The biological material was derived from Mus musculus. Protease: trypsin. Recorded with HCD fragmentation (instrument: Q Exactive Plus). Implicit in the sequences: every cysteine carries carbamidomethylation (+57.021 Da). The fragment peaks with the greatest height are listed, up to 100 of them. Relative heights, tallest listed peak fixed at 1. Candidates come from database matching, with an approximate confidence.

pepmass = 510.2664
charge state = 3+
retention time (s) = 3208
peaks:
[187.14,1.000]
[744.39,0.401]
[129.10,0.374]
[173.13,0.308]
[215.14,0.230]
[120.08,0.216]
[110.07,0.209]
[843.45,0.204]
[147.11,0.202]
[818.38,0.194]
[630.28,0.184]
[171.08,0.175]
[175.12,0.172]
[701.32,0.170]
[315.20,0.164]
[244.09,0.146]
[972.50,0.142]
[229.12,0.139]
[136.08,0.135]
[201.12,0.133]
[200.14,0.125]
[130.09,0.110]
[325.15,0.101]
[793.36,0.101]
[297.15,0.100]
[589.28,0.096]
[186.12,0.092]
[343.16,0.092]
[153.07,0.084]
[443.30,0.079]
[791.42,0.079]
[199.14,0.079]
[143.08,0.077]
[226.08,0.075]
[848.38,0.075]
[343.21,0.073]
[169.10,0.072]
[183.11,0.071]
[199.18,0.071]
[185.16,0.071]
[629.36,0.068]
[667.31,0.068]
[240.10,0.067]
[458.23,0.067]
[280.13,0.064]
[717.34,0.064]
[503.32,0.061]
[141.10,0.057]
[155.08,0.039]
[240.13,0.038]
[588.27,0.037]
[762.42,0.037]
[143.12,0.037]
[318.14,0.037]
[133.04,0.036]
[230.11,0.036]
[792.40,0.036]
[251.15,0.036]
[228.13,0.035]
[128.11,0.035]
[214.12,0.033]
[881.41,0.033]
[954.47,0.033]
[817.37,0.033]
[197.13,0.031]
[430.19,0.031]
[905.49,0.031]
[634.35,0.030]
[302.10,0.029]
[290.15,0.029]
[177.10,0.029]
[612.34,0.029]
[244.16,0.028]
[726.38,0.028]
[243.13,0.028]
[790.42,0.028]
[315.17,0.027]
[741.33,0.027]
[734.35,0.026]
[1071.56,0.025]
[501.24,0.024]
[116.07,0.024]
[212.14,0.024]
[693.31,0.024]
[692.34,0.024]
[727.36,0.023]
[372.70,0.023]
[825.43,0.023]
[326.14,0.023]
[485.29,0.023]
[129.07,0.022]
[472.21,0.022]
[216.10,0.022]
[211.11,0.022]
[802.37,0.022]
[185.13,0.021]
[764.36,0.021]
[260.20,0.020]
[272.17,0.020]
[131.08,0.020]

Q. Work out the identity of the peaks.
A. y1 = 147.11 | y3 = 315.20 | y4 = 443.30 | y6 = 629.36 | y7 = 744.39 | y7^2+ = 372.70 | y8 = 843.45 | y9 = 972.50 | y10 = 1071.56 | b2 = 215.14 | b4 = 458.23 | y1-H2O = 129.10 | y1-NH3 = 130.09 | y2-H2O = 200.14 | y2-NH3 = 201.12 | y6-NH3 = 612.34 | y7-H2O = 726.38 | y7-NH3 = 727.36 | y8-H2O = 825.43 | y9-H2O = 954.47 | b2-H2O = 197.13 | a2 = 187.14 | int(GEK-H2O) = 297.15 | int(N[Deamidated]GE) = 302.10 | int(GEK) = 315.17 | int(ENV-H2O) = 325.15 | int(ENV) = 343.16 | int(N[Deamidated]GEK) = 430.19

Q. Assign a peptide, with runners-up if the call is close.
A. TLENVEVN[Deamidated]GEKPAK
Estimated confidence: 99%
Competing matches: none found

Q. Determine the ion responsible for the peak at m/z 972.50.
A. The signal at m/z 972.50 corresponds to y9, namely the last 9 residues (EVNGEKPAK), charge 1+.

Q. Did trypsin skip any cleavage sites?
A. It has none.